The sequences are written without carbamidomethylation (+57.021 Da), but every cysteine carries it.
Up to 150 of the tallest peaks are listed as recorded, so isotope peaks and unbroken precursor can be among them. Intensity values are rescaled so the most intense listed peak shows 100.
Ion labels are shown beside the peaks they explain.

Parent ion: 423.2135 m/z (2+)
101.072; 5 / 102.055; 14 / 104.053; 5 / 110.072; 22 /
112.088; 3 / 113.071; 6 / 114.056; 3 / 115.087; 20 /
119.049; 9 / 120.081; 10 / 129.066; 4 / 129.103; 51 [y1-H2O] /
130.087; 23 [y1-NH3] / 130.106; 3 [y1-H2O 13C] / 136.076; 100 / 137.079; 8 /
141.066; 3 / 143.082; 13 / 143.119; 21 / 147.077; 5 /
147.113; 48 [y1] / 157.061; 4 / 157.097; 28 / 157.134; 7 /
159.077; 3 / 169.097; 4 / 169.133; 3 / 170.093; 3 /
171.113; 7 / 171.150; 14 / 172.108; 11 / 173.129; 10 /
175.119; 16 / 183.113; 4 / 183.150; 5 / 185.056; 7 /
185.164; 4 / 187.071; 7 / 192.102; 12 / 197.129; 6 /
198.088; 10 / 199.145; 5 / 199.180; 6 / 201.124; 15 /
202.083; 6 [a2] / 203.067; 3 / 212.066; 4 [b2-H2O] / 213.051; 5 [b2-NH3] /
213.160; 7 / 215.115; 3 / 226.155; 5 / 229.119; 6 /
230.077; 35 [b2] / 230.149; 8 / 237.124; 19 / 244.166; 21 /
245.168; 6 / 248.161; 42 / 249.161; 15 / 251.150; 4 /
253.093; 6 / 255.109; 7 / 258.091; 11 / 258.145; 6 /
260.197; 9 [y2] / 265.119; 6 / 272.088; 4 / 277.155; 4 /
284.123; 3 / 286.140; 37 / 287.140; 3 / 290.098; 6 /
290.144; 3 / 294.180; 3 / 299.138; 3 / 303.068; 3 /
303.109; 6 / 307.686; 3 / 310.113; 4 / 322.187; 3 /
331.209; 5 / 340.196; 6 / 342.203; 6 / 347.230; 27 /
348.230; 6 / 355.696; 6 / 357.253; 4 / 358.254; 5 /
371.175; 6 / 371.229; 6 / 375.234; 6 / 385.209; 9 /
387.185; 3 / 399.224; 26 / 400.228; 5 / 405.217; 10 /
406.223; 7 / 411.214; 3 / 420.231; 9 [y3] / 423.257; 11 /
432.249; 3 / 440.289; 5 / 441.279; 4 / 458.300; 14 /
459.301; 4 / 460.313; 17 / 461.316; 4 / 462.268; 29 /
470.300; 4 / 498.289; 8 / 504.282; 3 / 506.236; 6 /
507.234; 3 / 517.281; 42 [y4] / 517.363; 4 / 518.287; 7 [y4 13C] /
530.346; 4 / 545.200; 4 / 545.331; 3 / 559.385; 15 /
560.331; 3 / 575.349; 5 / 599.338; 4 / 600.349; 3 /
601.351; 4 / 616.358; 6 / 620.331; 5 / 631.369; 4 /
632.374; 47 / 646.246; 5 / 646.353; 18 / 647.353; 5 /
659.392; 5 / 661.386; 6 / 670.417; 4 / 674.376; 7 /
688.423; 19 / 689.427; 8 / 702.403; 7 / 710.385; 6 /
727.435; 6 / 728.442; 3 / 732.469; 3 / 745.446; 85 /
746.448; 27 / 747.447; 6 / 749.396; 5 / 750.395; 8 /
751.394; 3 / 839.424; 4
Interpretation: DNVPCLK [0.90]
Molecular formula: C35H60N10O12S
Calculated monoisotopic mass: 844.4113 Da
Precursor mass error: +1.4 ppm
Explained intensity: 16%
Backbone bonds with an ion: 5 of 6
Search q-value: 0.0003
Protein match: Syntaxin-binding protein 5 (STXBP5, Q5T5C0)
Protein's organism: Homo sapiens
Order not shown by the fragments: D1-N2

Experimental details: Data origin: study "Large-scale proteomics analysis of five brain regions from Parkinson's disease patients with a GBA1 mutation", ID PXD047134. The sample derives from Homo sapiens. Recorded for this sample: material: brain tissue; clinical group: idiopathic Parkinson's disease. For digestion, trypsin was used. Which instrument and fragmentation? Q Exactive HF and HCD.